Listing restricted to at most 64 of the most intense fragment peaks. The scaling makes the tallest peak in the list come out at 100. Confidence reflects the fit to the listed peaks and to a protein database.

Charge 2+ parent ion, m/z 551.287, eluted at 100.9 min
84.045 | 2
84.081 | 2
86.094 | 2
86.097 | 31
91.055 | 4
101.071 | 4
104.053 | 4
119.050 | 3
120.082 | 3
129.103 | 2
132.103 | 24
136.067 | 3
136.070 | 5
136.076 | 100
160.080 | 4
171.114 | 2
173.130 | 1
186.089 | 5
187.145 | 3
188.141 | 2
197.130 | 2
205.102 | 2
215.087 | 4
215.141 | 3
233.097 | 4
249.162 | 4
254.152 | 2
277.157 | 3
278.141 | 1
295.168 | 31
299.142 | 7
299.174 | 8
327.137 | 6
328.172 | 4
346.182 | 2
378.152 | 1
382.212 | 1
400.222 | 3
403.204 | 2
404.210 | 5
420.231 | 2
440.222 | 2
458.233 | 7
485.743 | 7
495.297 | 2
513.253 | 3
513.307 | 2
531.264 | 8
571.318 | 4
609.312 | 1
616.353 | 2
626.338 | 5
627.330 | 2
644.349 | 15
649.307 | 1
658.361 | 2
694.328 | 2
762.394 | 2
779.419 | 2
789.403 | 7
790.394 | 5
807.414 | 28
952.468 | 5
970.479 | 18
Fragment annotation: Imm-Q-NH3 at 84.045, Imm-L/I at 86.097, Imm-Q at 101.071, Imm-M at 104.053, y1 at 132.103, Imm-Y at 136.076, int. LG at 171.114, int. GQ at 186.089, int. TL-CO at 187.145, int. TL-H2O at 197.130, a2 at 205.102, b2-H2O at 215.087, int. TL at 215.141, b2 at 233.097, y2-H2O at 277.157, y2 at 295.168, int. YY-CO at 299.142, int. LGQ at 299.174, int. YY at 327.137, b3-H2O at 328.172, b3 at 346.182, int. TLGQ at 400.222, b4 at 403.204, y3-H2O at 440.222, y3 at 458.233, b5-H2O at 513.253, b5 at 531.264, y4 at 571.318, a6 at 616.353, b6-H2O at 626.338, b6 at 644.349, a7 at 779.419, b7-H2O at 789.403, b7-NH3 at 790.394, b7 at 807.414, b8-H2O at 952.468, b8 at 970.479
Interpretation: MTLGQIYYL 99%
Mods: none
Share of listed intensity explained: 84%
Bond coverage: 7 of 8
Species: Homo sapiens
Measured neutral mass: 1100.559 Da
Order taken from the database: M1-T2

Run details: The sample material stems from Homo sapiens. Sample conditions: run type: fraction series; strain: SK-N-MC expressing HLA-A*02:01; material: cells; health: Ewing sarcoma; treatment: interferon gamma; dose: 100 IU/mL; time: 24 h; extract: HLA class I peptides (bb7.2 immunoprecipitation); fraction: 4. No protease digestion was performed before the peptides were measured. Instrument and fragmentation method: Orbitrap Fusion, HCD.